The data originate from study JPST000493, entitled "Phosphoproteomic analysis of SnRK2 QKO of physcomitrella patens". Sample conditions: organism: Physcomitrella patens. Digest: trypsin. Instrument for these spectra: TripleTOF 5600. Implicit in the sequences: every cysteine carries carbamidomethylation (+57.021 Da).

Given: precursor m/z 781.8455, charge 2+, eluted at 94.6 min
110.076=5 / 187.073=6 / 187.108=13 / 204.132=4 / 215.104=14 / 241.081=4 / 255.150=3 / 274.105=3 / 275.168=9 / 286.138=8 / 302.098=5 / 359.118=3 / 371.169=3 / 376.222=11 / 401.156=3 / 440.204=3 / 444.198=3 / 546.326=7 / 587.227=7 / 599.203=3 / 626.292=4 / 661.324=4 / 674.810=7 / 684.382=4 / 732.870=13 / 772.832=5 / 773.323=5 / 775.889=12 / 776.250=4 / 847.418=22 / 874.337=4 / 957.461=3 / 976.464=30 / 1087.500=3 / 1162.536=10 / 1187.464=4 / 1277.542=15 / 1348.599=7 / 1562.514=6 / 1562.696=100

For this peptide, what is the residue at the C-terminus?
K, that is, lysine.

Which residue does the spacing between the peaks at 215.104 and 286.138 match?
For a gap of 71.034, the match is alanine (A), with residue mass 71.037.

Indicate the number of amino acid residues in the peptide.
16 residues long.

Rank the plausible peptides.
DVADGEEGEDGLTAGK [very strong, 99%]

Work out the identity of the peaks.
y(2) +GK at 204.132, y(3) +A at 275.168, y(4) +T at 376.222, y(6) +GL at 546.326, y(9) +GED at 847.418, y(10) +E at 976.464, y(12) +GE at 1162.536, y(13) +D at 1277.542, y(14) +A at 1348.599, b(2) +DV at 215.104, b(3) +A at 286.138, b(6) +DGE at 587.227, b(12) at 1187.464, y(11)-H2O at 1087.500, a(2) at 187.108, prec-H2O^2 at 772.832, prec-NH3^2 at 773.323, AD internal at 187.073, DGE internal at 302.098, GEDG internal at 359.118